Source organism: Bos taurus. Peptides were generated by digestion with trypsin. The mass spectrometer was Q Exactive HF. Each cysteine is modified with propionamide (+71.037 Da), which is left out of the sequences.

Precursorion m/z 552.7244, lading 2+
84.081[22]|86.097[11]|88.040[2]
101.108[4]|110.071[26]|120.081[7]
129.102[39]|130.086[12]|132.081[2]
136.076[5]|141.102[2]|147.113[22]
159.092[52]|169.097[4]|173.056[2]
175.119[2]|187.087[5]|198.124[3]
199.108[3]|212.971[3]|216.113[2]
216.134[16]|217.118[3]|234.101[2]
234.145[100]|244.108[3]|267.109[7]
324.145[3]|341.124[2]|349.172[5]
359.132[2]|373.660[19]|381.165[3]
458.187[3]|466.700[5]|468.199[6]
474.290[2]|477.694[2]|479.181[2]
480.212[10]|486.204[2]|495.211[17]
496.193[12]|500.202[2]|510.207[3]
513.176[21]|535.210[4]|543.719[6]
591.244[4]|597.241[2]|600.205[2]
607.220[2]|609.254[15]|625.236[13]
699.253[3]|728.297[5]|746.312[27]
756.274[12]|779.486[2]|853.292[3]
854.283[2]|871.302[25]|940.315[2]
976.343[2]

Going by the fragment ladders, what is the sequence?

The precursor has m/z 552.7244 and charge 2+, which gives a neutral mass of 1103.434 Da.

Start at 19.018 (water plus a proton) and follow the y series from the C-terminus:
y1 147.113: +128.095 = K
y2 234.145: +87.032 = S
y3 349.172: +115.027 = D
y4 480.212: +131.040 = M
y5 609.254: +129.042 = E
y6 746.312: +137.058 = H
Beyond the last y ion, up to the whole peptide (MH+): 358.13 = residues not identified by this step

b series, read from the N-terminus, beginning at a proton (1.007):
b2 173.056: +172.049 = perhaps D + G (order unknown)
b3 359.132: +186.076 = W
b4 496.193: +137.061 = H
b5 625.236: +129.043 = E
b6 756.274: +131.038 = M
b7 871.302: +115.028 = D
(MH+ - H2O) less the final b ion: 215.13 = perhaps K + S (order unknown)

Result: {172.049}WHEMDSK, incomplete where a mass is shown.

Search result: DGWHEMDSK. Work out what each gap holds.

- DG: calculated 172.048, observed 172.049
Peptide mass: 1103.434 Da (calculated).

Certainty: 99%
Peak labels: 234.145 y2; 159.092 Imm-W; 129.102 y1-18; 746.312 y6; 110.071 Imm-H; 871.302 b7; 84.081 Imm-K-17; 147.113 y1; 513.176 int HEMD; 373.660 y6^2; 495.211 y8^2; 216.134 y2-18; 609.254 y5; 625.236 b5; 496.193 b4; 130.086 y1-17; 756.274 b6; 480.212 y4; 267.109 int HE; 468.199 a4; 543.719 precursor-18^2; 466.700 y7^2; 349.172 y3; 728.297 y6-18; 591.244 y5-18; 101.108 Imm-K; 853.292 b7-18; 217.118 y2-17; 324.145 int WH; 458.187 y7-17^2; 381.165 int GWH; 244.108 int GW; 510.207 int GWHE; 486.204 y8-18^2; 88.040 a1; 597.241 a5; 216.113 int GW-28; 359.132 b3; 173.056 b2; 607.220 b5-18; 341.124 b3-18